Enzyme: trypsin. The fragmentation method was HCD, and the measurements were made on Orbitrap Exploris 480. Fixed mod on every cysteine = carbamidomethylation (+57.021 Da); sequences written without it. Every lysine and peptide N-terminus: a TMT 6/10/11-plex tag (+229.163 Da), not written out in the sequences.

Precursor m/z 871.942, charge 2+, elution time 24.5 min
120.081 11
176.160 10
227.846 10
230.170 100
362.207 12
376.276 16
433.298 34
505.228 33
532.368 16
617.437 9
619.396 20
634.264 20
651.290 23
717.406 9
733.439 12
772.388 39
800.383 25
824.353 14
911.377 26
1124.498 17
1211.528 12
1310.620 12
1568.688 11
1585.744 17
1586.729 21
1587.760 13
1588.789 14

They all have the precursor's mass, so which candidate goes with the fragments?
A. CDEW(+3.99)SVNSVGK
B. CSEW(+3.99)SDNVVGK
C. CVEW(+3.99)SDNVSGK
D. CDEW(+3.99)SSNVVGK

The answer is A.

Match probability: 90%
Peak assignments: 230.170 [whole tag]; 362.207 [a1+]; 376.276 [y1+]; 433.298 [y2+]; 505.228 [b2+]; 532.368 [y3+]; 619.396 [y4+]; 634.264 [b3+]; 733.439 [y5+]; 824.353 [b4+]; 911.377 [b5+]; 1124.498 [b7+]; 1211.528 [b8+]